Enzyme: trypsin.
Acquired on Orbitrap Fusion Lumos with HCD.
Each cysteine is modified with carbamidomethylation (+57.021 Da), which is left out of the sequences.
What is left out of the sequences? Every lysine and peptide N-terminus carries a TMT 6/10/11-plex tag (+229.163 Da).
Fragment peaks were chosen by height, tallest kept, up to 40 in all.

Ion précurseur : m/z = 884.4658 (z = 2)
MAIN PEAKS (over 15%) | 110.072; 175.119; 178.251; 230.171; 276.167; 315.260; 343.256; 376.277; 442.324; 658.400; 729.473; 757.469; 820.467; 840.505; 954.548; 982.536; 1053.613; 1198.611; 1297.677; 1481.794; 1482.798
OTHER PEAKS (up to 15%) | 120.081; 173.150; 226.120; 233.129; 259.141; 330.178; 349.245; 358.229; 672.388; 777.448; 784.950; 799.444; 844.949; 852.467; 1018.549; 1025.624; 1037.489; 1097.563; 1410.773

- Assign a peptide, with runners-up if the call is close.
  LVTDVM(+15.99)NVVM(+15.99)ETR [0.99]

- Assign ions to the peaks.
  175.12 -> y1; 230.17 -> intact tag; 259.14 -> y2-NH3; 276.17 -> y2; 315.26 -> a1; 343.26 -> b1; 442.32 -> b2; 658.40 -> b4; 729.47 -> a5; 757.47 -> b5; 840.51 -> b6-CH4SO; 852.47 -> p-CH4SO^2+; 954.55 -> b7-CH4SO; 1018.55 -> b7; 1053.61 -> b8-CH4SO

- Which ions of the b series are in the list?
  b1, b2, b4, b5 and b7.

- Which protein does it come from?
  GTP diphosphokinase (Dhaf_3609, B8FQT9), residues 660 to 672.

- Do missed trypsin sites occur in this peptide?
  There are none.

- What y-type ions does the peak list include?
  y1 and y2.